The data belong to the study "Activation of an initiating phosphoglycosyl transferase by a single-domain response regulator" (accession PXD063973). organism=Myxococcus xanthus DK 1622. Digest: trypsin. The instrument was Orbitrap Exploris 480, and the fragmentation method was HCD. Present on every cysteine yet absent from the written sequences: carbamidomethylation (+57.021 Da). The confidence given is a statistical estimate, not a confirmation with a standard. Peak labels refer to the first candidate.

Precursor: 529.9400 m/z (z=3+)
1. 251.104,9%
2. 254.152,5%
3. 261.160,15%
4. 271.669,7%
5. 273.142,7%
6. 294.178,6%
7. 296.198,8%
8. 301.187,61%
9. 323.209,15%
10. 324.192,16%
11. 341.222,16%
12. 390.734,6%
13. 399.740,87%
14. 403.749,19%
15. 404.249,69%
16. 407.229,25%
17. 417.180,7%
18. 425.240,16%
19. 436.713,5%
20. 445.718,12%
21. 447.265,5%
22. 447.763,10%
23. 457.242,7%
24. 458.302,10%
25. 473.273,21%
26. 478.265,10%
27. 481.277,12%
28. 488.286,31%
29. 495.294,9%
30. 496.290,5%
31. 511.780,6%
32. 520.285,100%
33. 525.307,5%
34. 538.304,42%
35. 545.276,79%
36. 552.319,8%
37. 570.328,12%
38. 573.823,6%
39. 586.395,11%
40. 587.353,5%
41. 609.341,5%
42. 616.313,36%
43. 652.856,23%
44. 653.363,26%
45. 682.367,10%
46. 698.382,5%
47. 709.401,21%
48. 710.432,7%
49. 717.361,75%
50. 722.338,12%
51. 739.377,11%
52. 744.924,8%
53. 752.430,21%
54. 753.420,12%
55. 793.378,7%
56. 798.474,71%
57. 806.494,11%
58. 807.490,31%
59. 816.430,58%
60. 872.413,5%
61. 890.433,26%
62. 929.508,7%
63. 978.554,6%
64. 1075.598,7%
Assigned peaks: 254.152 -> b3-NH3 | 436.713 -> y8-H2O++ | 445.718 -> y8++ | 457.242 -> b5 | 552.319 -> b6-H2O | 570.328 -> b6 | 698.382 -> b7 | 722.338 -> y6 | 793.378 -> y7 | 872.413 -> y8-H2O | 890.433 -> y8
Suggested sequence: AAKGELQPATEDMVK
Est. probability: 90%
Matched intensity: 8%
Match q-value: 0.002
Protein: Uncharacterized protein (MXAN_1453, Q1DCB3)
Probably co-isolated: QLVTAPM[Oxidation]PGK [z=2] - 301.187 -> y3 | 341.222 -> b3 | 545.276 -> y5 | 616.313 -> y6 | 717.361 -> y7 | 816.430 -> y8